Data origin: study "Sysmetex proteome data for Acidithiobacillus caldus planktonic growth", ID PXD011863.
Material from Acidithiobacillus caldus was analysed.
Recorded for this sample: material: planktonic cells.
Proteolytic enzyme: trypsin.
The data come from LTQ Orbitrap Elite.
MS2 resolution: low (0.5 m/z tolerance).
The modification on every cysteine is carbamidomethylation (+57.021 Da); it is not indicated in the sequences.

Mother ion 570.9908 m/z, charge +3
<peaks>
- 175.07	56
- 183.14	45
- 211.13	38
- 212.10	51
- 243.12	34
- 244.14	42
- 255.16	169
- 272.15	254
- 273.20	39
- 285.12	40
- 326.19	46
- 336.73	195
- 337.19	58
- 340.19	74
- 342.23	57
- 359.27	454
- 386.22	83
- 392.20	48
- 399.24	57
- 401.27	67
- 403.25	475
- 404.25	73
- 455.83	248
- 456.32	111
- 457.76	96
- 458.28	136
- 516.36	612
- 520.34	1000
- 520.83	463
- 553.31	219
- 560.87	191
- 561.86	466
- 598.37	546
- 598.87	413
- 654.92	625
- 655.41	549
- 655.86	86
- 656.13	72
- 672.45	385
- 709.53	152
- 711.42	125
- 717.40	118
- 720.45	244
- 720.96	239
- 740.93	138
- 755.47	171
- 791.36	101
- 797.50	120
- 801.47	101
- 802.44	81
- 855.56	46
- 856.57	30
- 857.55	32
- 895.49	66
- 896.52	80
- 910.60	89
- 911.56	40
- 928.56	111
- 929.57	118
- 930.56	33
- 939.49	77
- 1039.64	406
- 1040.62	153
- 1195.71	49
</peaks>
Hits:
- TTVRPIEIEVGIMPR: 99%
Modified residues: none | Theoretical neutral mass: 1709.9498 Da | Error: +0.4 ppm | Intensity explained: 58% | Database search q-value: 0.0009 | From protein: Polyribonucleotide nucleotidyltransferase (pnp, A0A1E7YJN9) | Neutral mass: 1709.951 Da | Order not shown by the fragments: T1-R4, P5-E7, V10-G11, P14-R15
Marked peaks: 255.16 is y2-17; 272.15 is y2; 336.73 is y6^2+; 386.22 is y3-17; 392.20 is y7-18^2+; 399.24 is b7^2+; 401.27 is y7^2+; 403.25 is y3; 404.25 is y3 iso1; 455.83 is b8^2+; 457.76 is y8^2+; 458.28 is b4; 516.36 is y4; 520.34 is b9^2+; 560.87 is b10-18^2+; 598.37 is b11^2+; 654.92 is b12^2+; 672.45 is y6; 711.42 is b13-18^2+; 720.45 is b13^2+; 797.50 is b7; 801.47 is y7; 896.52 is y8-18; 910.60 is b8; 911.56 is b8 iso1; 1039.64 is b9; 1040.62 is b9 iso1; 1195.71 is b11